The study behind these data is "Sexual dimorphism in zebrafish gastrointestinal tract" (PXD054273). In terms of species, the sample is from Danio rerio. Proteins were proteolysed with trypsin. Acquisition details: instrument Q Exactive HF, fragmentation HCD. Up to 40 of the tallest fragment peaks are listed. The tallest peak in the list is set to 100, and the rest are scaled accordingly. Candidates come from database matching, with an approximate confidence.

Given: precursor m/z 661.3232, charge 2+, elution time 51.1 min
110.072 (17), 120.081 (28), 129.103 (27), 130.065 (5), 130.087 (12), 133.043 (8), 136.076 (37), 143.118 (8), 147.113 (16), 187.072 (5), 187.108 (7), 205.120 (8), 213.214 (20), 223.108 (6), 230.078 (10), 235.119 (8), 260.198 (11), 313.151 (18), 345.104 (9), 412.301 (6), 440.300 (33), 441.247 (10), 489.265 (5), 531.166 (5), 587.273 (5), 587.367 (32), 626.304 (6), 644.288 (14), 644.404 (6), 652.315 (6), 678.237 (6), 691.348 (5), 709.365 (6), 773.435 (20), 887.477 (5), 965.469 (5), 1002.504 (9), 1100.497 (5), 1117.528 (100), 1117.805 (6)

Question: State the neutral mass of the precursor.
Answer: With 1.00728 as the proton mass, (m/z − 1.00728) × 2 = 1320.632 Da.

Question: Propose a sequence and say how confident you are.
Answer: RIGIFGENDDVS
Confidence: firm

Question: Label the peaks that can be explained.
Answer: F immonium at 120.081, internal-GE at 187.072, y2-H2O at 187.108, y2 at 205.120, internal-ND at 230.078, internal-NDD at 345.104, b4 at 440.300, b5 at 587.367, p-H2O++ at 652.315, b7 at 773.435, b8 at 887.477, b9 at 1002.504, b10-NH3 at 1100.497, b10 at 1117.528

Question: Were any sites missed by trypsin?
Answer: 1, on the C-terminal side of R1.